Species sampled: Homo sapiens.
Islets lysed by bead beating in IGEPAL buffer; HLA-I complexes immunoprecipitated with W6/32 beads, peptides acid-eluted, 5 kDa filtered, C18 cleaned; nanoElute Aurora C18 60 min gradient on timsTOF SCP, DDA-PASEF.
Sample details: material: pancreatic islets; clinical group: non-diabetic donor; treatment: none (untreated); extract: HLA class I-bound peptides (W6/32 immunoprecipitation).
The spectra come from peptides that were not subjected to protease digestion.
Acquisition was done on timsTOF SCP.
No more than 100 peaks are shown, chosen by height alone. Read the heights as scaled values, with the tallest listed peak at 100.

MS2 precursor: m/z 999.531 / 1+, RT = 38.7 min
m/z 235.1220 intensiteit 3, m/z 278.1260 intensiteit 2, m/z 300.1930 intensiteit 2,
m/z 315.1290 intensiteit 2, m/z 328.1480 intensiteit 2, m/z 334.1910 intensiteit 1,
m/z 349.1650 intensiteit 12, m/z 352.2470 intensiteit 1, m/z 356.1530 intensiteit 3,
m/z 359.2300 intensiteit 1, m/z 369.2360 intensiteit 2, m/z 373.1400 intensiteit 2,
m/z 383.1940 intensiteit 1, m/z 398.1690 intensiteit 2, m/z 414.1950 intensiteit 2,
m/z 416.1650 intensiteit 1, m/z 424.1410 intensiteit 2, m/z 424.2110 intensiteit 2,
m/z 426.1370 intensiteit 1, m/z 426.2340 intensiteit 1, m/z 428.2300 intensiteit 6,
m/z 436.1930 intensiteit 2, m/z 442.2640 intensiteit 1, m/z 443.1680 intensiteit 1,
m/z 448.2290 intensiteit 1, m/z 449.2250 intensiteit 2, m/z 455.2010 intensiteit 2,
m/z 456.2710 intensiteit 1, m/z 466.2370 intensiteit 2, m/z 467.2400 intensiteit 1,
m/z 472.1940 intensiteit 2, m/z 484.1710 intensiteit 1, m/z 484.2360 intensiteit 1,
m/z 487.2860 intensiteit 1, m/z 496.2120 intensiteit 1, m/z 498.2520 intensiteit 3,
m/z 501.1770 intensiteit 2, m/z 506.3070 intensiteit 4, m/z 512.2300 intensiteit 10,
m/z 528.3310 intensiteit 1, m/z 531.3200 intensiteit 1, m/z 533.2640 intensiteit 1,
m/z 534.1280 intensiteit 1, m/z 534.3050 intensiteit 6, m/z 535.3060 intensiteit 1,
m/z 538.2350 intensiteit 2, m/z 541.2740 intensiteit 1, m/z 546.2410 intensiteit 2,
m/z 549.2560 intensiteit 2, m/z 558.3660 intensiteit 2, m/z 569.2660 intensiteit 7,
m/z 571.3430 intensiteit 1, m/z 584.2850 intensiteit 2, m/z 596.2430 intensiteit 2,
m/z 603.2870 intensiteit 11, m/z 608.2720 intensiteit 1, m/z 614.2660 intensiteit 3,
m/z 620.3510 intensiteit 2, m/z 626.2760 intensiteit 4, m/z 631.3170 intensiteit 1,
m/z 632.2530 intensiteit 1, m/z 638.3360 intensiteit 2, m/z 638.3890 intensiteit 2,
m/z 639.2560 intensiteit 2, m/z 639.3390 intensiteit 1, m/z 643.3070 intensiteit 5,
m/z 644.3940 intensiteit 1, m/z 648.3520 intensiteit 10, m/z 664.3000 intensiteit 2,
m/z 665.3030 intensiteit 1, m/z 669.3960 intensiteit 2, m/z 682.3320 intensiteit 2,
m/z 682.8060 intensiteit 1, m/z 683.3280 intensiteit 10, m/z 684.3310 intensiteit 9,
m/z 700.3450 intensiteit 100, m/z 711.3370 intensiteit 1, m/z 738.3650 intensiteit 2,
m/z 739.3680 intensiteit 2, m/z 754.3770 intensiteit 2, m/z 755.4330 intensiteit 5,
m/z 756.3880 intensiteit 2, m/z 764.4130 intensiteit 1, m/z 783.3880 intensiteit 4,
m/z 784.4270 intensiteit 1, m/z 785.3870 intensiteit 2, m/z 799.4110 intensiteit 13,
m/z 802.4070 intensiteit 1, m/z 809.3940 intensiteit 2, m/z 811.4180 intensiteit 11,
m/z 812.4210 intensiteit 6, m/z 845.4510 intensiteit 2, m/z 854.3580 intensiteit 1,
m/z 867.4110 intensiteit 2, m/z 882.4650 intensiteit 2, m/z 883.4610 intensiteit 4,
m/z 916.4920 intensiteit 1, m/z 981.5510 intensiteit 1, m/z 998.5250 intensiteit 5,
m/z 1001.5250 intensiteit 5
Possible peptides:
1) SLVPHNYGL: 99%
Formula: C46H70N12O13
Matched intensity: 58%
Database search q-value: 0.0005
Neutral mass: 998.524 Da
Matched peaks: 700.35 -> y6; 799.41 -> y7; 349.17 -> internal PHN; 603.29 -> y5; 811.42 -> b7; 512.23 -> internal PHNY; 648.35 -> b6; 683.33 -> y6-NH3; 684.33 -> y6-NH3 M+1; 812.42 -> b7 M+1; 534.31 -> b5; 506.31 -> a5; 235.12 -> internal PH; 620.35 -> a6; 472.19 -> internal HNYG; 466.24 -> y4; 300.19 -> b3; 448.23 -> internal VPHN; 334.19 -> internal VPH; 631.32 -> b6-NH3; 535.31 -> b5 M+1